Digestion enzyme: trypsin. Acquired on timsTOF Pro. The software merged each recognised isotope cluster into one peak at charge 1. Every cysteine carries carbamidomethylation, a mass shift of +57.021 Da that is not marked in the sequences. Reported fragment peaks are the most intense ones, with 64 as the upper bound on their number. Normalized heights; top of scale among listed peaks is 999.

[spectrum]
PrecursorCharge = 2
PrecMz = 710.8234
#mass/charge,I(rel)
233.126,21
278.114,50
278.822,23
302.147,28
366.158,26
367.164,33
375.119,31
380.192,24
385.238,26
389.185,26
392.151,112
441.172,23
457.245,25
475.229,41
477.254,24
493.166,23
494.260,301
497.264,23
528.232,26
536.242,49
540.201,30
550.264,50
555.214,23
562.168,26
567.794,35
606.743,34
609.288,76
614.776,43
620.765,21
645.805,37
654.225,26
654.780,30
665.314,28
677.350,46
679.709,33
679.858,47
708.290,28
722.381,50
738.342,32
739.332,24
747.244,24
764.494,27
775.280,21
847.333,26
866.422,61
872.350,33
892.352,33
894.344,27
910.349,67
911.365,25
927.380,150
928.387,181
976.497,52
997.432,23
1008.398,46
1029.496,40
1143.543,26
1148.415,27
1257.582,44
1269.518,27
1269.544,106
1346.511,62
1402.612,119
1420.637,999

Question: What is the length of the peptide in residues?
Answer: 11 amino acid residues.

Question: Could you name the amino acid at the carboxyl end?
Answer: Lysine, symbol K.

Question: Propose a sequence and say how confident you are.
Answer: YNNYKEDPYSK
Confidence: firm

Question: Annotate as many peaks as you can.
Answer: 1420.637 = precursor, 494.260 = y4, 927.380 = b7, 392.151 = b3, 609.288 = y5, 910.349 = b7-NH3, 866.422 = y7, 278.114 = b2, 1257.582 = y10, 1029.496 = y8, 738.342 = y6, 665.314 = b5-H2O, 1143.543 = y9, 555.214 = b4

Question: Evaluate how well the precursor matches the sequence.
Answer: Theoretical m/z = 710.8226, thus error = +1.1 ppm.

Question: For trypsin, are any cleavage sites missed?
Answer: The sequence shows 1: after K5.

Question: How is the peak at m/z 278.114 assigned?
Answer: The m/z 278.114 peak is b2, meaning the first 2 residues (YN), charge 1+.